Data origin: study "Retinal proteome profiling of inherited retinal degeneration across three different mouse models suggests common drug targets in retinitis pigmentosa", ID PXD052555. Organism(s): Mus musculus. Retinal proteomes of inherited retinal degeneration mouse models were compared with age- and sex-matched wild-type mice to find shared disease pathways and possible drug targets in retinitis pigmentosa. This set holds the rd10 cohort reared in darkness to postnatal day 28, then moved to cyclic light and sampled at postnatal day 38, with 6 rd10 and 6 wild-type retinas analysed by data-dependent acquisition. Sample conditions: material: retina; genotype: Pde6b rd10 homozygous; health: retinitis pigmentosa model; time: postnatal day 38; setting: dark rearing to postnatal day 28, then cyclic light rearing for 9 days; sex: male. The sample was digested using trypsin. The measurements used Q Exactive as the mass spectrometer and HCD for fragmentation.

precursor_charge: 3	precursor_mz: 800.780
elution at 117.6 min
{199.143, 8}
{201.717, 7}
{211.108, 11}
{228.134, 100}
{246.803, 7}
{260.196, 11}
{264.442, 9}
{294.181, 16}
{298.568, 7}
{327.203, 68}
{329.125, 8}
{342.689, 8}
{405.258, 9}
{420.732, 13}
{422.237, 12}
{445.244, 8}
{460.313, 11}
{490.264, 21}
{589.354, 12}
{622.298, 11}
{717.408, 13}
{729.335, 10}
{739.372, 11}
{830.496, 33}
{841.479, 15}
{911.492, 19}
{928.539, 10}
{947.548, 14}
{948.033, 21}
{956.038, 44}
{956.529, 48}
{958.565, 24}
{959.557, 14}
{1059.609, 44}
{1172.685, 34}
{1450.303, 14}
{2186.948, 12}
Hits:
#1 VQVYPPVGAMSVLTQLQESLLK	99%
Calculated monoisotopic mass: 2399.3134 Da | Bonds covered: 12 of 21 | Organism: Mus musculus | Order not shown by the fragments: V1-Q2, P5-A9, M10-V12, S19-L20, L21-K22
Annotation: 211.11 = b2-NH3; 228.13 = b2; 260.20 = y2; 294.18 = internal-PPV; 327.20 = b3; 422.24 = internal-PPVGA; 460.31 = y4; 490.26 = b4; 589.35 = y5; 717.41 = y6; 830.50 = y7; 911.49 = b9; 956.04 = y18 2+; 958.57 = y8; 1059.61 = y9; 1172.69 = y10